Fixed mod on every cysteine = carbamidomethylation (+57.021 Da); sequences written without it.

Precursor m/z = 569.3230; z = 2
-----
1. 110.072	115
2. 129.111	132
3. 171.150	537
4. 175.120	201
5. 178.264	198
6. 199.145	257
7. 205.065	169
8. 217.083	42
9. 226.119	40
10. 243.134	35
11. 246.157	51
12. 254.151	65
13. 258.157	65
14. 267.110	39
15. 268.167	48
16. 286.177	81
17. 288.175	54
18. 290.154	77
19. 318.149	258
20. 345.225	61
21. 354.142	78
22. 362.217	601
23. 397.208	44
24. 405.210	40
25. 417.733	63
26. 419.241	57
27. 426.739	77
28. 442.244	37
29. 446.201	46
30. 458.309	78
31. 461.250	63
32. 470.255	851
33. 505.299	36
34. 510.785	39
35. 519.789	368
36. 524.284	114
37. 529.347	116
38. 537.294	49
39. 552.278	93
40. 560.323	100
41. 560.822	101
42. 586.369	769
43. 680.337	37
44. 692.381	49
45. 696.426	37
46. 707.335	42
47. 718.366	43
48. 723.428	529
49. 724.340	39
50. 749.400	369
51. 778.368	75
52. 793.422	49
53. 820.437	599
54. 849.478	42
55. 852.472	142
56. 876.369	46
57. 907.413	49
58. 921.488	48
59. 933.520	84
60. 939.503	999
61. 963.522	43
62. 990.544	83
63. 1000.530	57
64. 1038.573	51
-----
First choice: VVSEHGALVAR
Confidence: 0.99
PTMs: none
Elemental formula: C49H84N16O15
Share of listed intensity explained: 69%
Bond coverage: 10 of 10
Protein match: 2-dehydro-3-deoxygluconokinase protein (kdgK, Q2K5L8)
Organism: Rhizobium etli
Observed mass: 1136.631 Da
Assignments: 110.072 = imm(H), 171.150 = a2, 175.120 = y1, 199.145 = b2, 217.083 = internal SE, 246.157 = y2, 267.110 = internal EH, 268.167 = b3-H2O, 286.177 = b3, 345.225 = y3, 354.142 = internal SEH, 362.217 = y7++, 417.733 = y8-H2O++, 426.739 = y8++, 458.309 = y4, 461.250 = y9-H2O++, 470.255 = y9++, 510.785 = y10-H2O++, 519.789 = y10++, 524.284 = a5, 529.347 = y5, 552.278 = b5, 560.323 = prec-H2O++, 560.822 = prec-H2O++ isotope, 586.369 = y6, 680.337 = b7, 723.428 = y7, 793.422 = b8, 852.472 = y8, 921.488 = y9-H2O, 939.503 = y9, 963.522 = b10, 1038.573 = y10

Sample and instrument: Species: Rhizobium etli CFN 42. Enzyme used for proteolysis: trypsin. Acquired on LTQ with HCD.